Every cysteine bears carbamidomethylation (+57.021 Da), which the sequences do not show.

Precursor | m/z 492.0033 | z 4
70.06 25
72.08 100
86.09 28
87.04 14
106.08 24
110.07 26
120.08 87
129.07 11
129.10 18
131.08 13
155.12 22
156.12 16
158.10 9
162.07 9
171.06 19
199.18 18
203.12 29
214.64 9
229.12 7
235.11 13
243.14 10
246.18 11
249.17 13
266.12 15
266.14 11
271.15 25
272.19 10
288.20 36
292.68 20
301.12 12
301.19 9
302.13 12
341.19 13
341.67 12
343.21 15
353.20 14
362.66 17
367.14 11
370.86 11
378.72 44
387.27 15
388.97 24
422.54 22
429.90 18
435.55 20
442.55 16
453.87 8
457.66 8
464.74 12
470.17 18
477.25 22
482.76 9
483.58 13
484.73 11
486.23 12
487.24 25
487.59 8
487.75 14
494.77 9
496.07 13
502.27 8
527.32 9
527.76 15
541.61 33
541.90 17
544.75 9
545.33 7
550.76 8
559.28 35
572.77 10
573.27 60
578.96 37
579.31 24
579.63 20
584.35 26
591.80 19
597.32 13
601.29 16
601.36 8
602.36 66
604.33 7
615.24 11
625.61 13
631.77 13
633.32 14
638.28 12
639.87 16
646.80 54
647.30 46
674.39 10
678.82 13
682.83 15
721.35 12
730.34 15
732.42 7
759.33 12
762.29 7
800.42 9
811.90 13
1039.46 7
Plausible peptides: {"RVMLYHQGCFAGGTVLR": "98%"}
Modified residues: only the fixed ones; Intensity explained: 32%; Backbone bonds with an ion: 8 of 16; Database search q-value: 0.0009
Peak annotations: {"y2": 288.20, "y3": 387.27, "y5": 545.33, "y6": 602.36, "b6": 800.42, "b7^2": 464.74, "b9^2": 573.27, "b10^2": 646.80, "y5-H2O": 527.32, "y6-H2O": 584.35, "y6-H2O^2": 292.68, "b2-NH3^2": 120.08, "b8-NH3^2": 484.73, "b13-H2O^2": 730.34, "prec-NH3^4": 487.75, "immonium V": 72.08, "immonium L/I": 86.09, "immonium H": 110.07}

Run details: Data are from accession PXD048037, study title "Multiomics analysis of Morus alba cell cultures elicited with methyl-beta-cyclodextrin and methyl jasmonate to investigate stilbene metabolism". Source species: Morus alba. Recorded for this sample: material: suspension culture cells; extract: total protein, phenol extraction, tryptic digest; time: 72 h. Protein digestion was performed with trypsin. Peptides were fragmented with CID and the spectra were recorded on 6550 iFunnel Q-TOF LC/MS.